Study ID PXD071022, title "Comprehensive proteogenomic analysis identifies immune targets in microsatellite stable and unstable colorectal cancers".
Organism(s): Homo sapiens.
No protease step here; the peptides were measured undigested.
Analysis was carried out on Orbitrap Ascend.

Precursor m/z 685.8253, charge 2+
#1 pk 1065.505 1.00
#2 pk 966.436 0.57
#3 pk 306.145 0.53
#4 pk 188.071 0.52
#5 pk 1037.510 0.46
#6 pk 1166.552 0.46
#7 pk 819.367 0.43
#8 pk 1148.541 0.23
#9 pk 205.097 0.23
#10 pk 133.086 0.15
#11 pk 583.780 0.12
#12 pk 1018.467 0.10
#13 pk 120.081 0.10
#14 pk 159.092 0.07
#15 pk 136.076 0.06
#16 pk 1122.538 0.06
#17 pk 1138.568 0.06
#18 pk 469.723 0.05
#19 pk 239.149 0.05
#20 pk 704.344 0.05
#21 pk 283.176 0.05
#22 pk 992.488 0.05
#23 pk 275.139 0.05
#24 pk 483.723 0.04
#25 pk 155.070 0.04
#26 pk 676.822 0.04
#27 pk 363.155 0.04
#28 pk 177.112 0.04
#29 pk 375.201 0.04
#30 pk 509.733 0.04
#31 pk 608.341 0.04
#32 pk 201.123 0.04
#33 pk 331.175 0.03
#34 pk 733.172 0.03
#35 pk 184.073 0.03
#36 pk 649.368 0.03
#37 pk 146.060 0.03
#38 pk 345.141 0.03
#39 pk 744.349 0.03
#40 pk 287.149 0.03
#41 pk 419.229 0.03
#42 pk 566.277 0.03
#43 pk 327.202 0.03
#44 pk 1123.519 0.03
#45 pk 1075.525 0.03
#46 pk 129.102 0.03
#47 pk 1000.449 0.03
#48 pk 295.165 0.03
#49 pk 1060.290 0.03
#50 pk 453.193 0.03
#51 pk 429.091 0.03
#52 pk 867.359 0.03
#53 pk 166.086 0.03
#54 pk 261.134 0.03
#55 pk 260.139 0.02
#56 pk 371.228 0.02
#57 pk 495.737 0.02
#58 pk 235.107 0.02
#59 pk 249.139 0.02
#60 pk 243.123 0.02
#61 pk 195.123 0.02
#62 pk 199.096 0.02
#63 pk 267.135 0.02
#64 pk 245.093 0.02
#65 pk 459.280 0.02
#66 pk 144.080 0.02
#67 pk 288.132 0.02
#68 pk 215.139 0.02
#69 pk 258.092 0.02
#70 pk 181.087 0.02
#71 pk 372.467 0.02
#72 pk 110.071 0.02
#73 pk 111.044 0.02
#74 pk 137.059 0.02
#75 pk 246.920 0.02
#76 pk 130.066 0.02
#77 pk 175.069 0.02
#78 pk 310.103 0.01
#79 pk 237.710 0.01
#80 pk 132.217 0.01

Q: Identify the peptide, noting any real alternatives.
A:
1. VTRSMEDFVTW	confident

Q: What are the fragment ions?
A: 120.081: imm(F), 159.092: imm(W), 201.123: b2, 205.097: y1, 288.132: y2-18, 306.145: y2, 483.723: b8^2, 583.780: b10^2, 676.822: prec-18^2, 704.344: b6, 819.367: b7, 966.436: b8, 1037.510: a9, 1065.505: b9, 1148.541: b10-18, 1166.552: b10